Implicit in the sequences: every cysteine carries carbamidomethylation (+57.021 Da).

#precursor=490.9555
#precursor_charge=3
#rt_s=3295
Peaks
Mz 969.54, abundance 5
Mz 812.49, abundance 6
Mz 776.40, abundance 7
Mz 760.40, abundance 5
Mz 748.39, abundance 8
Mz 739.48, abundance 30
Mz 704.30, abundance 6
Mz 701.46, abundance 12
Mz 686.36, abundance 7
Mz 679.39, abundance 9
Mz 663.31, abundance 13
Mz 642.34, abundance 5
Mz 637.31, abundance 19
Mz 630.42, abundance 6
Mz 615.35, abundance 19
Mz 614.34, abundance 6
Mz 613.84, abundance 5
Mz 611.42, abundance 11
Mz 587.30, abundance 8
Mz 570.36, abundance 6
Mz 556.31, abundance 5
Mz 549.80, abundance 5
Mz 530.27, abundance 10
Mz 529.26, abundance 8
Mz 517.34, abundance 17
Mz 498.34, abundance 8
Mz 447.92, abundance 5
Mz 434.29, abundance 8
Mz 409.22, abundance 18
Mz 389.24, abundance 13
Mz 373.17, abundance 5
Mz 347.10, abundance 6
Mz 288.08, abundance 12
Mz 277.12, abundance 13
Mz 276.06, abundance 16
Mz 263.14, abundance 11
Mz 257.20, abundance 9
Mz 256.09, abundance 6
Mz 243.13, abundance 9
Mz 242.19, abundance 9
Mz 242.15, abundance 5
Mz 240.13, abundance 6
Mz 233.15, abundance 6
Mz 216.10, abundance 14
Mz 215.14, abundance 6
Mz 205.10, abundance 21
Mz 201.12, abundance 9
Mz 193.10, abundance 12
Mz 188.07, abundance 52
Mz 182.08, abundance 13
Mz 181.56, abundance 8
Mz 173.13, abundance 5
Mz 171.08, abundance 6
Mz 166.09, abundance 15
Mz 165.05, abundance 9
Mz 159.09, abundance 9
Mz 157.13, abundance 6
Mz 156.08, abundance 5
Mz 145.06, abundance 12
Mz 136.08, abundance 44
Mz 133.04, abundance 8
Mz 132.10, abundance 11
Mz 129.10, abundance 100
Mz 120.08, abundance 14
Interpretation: LKGDDLQAIKKEL
Conf.: secure, 99%
Chemical formula: C65H115N17O21 | Mass error: -0.5 ppm | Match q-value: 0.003 | Protein match: Heterogeneous nuclear ribonucleoproteins C1/C2 (HNRNPC, P07910) | Neutral mass: 1469.845 Da | Termini: one end was not made by the enzyme
Identified fragments: 132.10 is y1, 242.19 is b2, 243.13 is y2-H2O, 389.24 is y3, 517.34 is y4, 529.26 is b5, 615.35 is y11++, 630.42 is y5, 642.34 is b6, 679.39 is y12++, 701.46 is y6, 812.49 is y7-NH3

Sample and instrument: Derived from Homo sapiens. enzyme=chymotrypsin. Mass spectrometer Orbitrap Eclipse, fragmentation HCD.